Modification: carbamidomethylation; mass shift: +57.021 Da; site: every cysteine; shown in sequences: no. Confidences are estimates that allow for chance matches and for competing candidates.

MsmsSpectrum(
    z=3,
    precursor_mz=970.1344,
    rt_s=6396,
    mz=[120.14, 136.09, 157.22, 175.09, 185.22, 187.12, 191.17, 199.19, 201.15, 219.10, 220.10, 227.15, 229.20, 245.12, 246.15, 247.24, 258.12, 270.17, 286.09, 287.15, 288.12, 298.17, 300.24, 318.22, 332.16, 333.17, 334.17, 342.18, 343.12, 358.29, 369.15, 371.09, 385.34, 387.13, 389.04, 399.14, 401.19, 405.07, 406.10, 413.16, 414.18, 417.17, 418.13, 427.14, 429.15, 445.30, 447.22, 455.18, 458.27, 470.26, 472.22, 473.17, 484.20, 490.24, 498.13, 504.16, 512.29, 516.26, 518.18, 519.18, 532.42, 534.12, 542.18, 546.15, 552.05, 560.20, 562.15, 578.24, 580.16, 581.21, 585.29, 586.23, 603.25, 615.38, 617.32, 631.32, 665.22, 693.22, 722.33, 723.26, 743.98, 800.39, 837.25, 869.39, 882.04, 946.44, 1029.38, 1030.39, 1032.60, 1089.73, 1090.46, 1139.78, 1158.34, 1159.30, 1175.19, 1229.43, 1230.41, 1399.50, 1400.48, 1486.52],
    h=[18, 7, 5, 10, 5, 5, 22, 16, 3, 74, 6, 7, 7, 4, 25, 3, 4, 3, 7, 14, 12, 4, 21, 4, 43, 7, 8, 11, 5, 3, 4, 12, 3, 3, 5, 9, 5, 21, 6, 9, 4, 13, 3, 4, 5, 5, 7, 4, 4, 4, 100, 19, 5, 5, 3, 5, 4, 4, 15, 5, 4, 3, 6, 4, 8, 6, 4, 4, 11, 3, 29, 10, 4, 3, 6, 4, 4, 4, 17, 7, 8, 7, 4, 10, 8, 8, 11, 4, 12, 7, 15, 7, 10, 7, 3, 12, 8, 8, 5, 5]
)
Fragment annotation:
  136.09 immonium Y
  175.09 y1
  191.17 a2
  201.15 b2-H2O
  219.10 b2
  246.15 y2
  332.16 b3
  417.17 a4
  445.30 b4
  455.18 y4-NH3
  472.22 y4
  473.17 y4 13C
  560.20 b5
  585.29 y5
  586.23 y5 13C
  603.25 a6
  631.32 b6
  722.33 y6
  723.26 y6 13C
  743.98 y13++
  800.39 y14++
  869.39 y7
  882.04 y15++
  946.44 y16++
  1029.38 y8
  1030.39 y8 13C
  1032.60 y18++
  1090.46 y19++
  1175.19 y21++
  1229.43 y10
  1230.41 y10 13C
  1399.50 y12
  1400.48 y12 13C
Matches: {"FAIIDAVN[Deamidated]GDEYLSGLAECFHLPEAR": 0.90}
Calculated monoisotopic mass: 2907.3749 Da
Intensity explained: 54%
Backbone bonds with an ion: 20 of 25
Precursor neutral mass: 2907.381 Da
Residues whose order the peaks leave open: F1-A2, G9-D10, G15-L16, A17-E18, P23-E24

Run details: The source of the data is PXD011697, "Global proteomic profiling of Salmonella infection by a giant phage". Organism of origin: Salmonella phage SPN3US. Experimental condition: material: cells; medium: M9CA medium with glucose. Digestion: trypsin. Note that the instrument was Orbitrap Fusion Lumos. The fragment scans are low resolution (about ±0.5 m/z).